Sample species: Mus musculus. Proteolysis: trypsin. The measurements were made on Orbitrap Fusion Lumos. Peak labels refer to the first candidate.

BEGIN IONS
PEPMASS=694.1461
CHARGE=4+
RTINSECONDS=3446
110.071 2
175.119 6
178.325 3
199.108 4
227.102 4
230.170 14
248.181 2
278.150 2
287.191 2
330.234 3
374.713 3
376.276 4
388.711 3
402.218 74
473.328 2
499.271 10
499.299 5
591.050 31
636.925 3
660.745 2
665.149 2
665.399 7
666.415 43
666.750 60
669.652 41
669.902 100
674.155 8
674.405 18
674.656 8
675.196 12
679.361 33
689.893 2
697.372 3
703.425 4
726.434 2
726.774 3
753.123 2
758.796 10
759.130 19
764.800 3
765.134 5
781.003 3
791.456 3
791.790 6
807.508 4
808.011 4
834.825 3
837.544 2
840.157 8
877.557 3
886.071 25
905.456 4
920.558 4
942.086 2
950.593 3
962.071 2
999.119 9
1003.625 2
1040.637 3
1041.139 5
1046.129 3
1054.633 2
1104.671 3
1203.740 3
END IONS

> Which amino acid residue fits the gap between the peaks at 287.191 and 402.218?
The distance between the peaks is 115.027, which fits the residue mass of aspartate (D), 115.027.

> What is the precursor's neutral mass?
The m/z less the proton mass (1.00728), all multiplied by 4, is 2772.555 Da.

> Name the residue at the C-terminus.
Arginine, written R.

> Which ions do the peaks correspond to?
{"y1": 175.119, "y4": 499.299, "y6": 1003.625, "y7": 1104.671, "y8": 1203.740, "y9++": 781.003, "y10++": 837.544, "y11++": 886.071, "y11+++": 591.050, "y12++": 950.593, "y13++": 999.119, "y13+++": 666.415, "b1": 287.191, "b2": 402.218, "b3": 499.271, "y11-NH3++": 877.557, "y12-NH3++": 942.086, "y14-H3PO4++": 1040.637, "b5-H3PO4": 679.361, "b7-H3PO4": 905.456, "prec-H3PO4++++": 669.652, "prec-NH3++++": 689.893, "int. PE-CO": 199.108, "int. PE": 227.102, "whole tag": 230.170, "y13+++ isotope": 666.750, "prec-H3PO4++++ isotope": 669.902, "y14-H3PO4++ isotope": 1041.139}

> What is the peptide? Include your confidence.
[+229.1629]-GDPPT[+79.9663]PEPLK[+229.1629]VTFK[+229.1629]PQVR
Probability: 0.99

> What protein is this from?
Caveolae-associated protein 4 (Cavin4, A2AMM0), residues 330 to 347.

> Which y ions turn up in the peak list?
y1, y4, y6, y7, y8, y9, y10, y11, y12 and y13.

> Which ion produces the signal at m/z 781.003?
The peak at m/z 781.003 is the ion y9++, which here means the last 9 residues (KVTFKPQVR), charge 2+.